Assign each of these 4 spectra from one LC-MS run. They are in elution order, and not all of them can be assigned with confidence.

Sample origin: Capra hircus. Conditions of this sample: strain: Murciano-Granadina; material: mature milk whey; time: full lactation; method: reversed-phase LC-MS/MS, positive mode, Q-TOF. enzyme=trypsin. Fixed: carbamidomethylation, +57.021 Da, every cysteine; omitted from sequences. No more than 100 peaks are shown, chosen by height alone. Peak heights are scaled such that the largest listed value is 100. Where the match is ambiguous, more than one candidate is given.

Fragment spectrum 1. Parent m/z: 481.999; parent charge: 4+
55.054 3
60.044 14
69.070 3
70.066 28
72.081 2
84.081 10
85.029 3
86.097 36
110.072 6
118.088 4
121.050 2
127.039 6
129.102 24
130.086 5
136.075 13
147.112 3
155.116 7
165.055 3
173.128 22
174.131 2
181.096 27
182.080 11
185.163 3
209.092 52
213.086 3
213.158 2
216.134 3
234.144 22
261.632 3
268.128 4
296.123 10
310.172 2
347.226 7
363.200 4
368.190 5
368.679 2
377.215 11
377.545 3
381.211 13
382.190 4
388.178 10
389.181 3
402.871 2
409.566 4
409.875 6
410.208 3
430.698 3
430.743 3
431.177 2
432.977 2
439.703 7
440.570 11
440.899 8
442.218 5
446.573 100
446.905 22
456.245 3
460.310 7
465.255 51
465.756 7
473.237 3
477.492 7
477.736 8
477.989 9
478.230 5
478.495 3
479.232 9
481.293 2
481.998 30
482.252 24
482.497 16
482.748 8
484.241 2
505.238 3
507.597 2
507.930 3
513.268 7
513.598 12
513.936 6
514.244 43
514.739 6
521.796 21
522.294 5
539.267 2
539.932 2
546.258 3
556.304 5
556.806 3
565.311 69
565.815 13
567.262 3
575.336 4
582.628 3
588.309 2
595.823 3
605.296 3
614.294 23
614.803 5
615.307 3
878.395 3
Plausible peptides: not identified

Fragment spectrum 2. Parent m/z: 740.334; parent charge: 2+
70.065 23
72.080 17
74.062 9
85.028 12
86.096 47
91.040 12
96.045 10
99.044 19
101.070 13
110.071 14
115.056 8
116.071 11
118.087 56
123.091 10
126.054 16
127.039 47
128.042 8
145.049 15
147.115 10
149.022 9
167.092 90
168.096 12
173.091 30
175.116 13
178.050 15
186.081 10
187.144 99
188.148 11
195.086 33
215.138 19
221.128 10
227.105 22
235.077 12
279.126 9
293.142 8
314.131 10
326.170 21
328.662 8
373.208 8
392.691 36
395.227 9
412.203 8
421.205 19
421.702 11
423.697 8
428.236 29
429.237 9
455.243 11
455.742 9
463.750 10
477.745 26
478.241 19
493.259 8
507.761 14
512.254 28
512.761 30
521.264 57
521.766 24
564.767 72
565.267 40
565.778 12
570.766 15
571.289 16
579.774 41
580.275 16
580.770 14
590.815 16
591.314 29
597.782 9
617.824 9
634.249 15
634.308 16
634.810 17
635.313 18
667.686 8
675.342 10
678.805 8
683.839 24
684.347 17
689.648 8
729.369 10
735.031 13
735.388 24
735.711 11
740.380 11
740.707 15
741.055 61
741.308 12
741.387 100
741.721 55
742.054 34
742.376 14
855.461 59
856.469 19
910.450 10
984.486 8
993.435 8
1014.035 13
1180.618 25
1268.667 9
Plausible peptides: no reliable match

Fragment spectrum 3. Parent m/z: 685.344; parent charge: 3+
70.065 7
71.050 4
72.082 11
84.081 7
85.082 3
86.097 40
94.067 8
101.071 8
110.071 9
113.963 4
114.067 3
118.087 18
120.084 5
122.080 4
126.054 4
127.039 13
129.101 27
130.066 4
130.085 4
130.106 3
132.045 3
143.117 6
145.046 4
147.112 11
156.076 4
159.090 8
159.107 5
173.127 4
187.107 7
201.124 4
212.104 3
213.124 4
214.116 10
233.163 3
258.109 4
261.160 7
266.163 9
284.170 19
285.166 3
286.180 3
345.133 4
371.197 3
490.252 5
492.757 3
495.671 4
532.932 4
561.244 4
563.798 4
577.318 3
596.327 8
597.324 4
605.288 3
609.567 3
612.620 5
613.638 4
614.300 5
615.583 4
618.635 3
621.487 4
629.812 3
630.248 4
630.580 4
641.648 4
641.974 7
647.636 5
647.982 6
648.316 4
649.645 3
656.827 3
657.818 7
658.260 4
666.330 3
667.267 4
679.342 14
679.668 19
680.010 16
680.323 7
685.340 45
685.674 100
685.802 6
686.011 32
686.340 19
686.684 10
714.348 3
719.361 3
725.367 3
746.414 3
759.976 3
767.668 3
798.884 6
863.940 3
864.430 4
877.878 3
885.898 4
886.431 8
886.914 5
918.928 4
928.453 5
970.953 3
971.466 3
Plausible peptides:
1. LSQEFHSLEDKLDLDHK - 90%
Formula: C90H140N24O31
Explained intensity: 51%
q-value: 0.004
Peak identities:
84.08 → immonium K-NH3
86.10 → immonium L/I
101.07 → immonium Q
110.07 → immonium H
129.10 → y1-H2O
130.09 → y1-NH3
130.11 → y1-H2O M+1
147.11 → y1
173.13 → a2
201.12 → b2
284.17 → y2
605.29 → b5
618.64 → y15^3
656.83 → y11^2
657.82 → b11^2
679.34 → parent-H2O^3
679.67 → parent-NH3^3
685.34 → parent^3
685.67 → parent^3 M+1
686.01 → parent^3 M+2
686.34 → parent^3 M+3
714.35 → b12^2
725.37 → y12^2
918.93 → y15-NH3^2
970.95 → y16^2

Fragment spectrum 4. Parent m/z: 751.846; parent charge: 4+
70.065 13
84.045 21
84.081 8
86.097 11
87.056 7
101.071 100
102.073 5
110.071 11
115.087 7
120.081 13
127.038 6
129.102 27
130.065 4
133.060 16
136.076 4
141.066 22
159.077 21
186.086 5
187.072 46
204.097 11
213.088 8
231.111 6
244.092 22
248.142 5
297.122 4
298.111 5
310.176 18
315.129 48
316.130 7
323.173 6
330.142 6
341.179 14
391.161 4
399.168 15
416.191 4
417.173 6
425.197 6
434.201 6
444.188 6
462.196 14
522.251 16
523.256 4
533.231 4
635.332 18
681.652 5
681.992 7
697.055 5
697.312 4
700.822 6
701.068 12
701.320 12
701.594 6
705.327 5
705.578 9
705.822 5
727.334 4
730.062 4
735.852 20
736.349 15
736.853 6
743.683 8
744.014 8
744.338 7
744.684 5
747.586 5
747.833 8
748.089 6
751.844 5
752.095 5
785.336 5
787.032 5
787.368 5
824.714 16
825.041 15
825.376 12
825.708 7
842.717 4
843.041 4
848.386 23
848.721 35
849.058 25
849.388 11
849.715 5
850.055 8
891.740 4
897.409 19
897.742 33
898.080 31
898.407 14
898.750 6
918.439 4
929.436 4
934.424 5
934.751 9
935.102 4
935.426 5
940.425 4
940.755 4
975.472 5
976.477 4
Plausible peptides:
1. ADQFANEWGQSGKDPNHFGPADLPDKY - 99%
Formula: C134H186N36O44
Explained intensity: 76%
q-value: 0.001
Peak identities:
70.07 → immonium P
84.05 → immonium E-H2O
84.08 → immonium K-NH3
86.10 → immonium L/I
87.06 → immonium N
101.07 → immonium Q
110.07 → immonium H
120.08 → immonium F
136.08 → immonium Y
159.08 → a2
186.09 → internal-AN
187.07 → b2
204.10 → y3-H2O^2
213.09 → internal-DP
244.09 → internal-DQ
297.12 → b3-H2O
310.18 → y2
315.13 → b3
316.13 → b3 M+1
341.18 → internal-KDP
391.16 → internal-DQF
425.20 → y3
434.20 → a4
444.19 → b4-H2O
462.20 → b4
522.25 → y4
523.26 → y4 M+1
533.23 → b5
635.33 → y5
681.65 → y19^3
681.99 → y19^3 M+1
701.32 → b13-H2O^2
705.33 → y25^4
705.58 → y25^4 M+1
705.82 → y25^4 M+2
727.33 → y13-NH3^2
735.85 → y13^2
736.35 → y13^2 M+1
736.85 → y13^2 M+2
743.68 → y20^3
744.01 → y20^3 M+1
747.59 → parent-NH3^4
747.83 → parent-NH3^4 M+1
748.09 → parent-NH3^4 M+2
824.71 → y22^3
825.04 → y22^3 M+1
825.38 → y22^3 M+2
825.71 → y22^3 M+3
848.39 → y23^3
848.72 → y23^3 M+1
849.06 → y23^3 M+2
849.39 → y23^3 M+3
897.41 → y24^3
897.74 → y24^3 M+1
898.08 → y24^3 M+2
898.41 → y24^3 M+3
918.44 → y8
929.44 → y17^2
975.47 → y9
976.48 → y9 M+1